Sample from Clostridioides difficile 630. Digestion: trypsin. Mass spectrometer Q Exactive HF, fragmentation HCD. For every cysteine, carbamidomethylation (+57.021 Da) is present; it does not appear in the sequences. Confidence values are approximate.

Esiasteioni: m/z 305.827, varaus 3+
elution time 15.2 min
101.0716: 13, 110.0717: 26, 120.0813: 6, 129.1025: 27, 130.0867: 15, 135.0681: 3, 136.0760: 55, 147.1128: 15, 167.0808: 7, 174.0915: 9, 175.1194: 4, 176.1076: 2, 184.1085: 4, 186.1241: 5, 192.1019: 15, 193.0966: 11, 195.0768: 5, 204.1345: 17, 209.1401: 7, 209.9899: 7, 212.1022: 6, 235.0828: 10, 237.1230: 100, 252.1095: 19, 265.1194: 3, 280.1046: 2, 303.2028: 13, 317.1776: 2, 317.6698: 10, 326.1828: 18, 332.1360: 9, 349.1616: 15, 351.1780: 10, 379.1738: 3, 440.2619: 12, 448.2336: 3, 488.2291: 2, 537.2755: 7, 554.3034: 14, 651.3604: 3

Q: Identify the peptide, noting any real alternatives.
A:
- TYPNHVGK | 99%

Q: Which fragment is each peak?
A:
ion	m/z
immonium H	110.0717
y1-18	129.1025
y1-17	130.0867
immonium Y	136.0760
y1	147.1128
internal PN-28	184.1085
y2-18	186.1241
y2	204.1345
internal PN	212.1022
a2	237.1230
internal NH	252.1095
b2	265.1194
y3	303.2028
y6-17^2	317.6698
y6^2	326.1828
internal PNH	349.1616
internal NHV	351.1780
y4	440.2619
internal PNHV	448.2336
y5-17	537.2755
y5	554.3034
y6	651.3604

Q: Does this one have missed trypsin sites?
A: No missed cleavages.

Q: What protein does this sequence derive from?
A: Iron-dependent hydrogenase (CD630_08930, Q18A87), residues 300 to 307.

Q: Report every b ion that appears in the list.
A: b2.

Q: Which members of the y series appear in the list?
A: y1, y2, y3, y4, y5 and y6.